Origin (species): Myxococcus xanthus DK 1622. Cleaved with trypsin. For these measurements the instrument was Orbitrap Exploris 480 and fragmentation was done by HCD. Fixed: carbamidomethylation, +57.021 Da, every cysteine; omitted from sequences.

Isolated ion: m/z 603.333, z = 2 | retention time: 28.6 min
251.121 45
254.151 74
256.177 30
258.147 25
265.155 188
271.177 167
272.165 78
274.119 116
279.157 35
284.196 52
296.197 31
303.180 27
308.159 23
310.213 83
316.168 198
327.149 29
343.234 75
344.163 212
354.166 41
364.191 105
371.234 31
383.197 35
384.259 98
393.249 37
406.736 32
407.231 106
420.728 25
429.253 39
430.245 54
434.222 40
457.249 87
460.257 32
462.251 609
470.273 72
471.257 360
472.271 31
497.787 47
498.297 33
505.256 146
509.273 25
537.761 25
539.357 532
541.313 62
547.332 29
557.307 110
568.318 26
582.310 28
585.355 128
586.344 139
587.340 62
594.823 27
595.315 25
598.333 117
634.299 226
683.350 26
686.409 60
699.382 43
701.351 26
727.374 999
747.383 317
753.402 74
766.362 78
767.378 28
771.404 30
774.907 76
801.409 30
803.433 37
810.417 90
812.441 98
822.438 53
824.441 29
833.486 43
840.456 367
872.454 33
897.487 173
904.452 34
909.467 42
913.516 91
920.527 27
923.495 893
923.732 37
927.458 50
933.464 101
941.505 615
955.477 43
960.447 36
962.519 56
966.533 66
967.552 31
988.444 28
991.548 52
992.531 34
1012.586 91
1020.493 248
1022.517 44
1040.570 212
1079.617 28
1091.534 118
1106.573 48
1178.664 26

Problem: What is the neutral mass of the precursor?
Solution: 1204.651 Da = 2 × (m/z − 1.00728).

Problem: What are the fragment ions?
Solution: y2 265.155, b2 256.177, b4 470.273, b5 541.313, b6 598.333, b7 727.374, b7^2 364.191, b8 840.456, b8^2 420.728, b9 941.505, b9^2 471.257, b10 1040.570, b9-18 923.495, b9-18^2 462.251, a7 699.382, a9 913.516, a10 1012.586, prec-17^2 594.823

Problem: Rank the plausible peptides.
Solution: VRVDAGEITVF
How sure: 0.90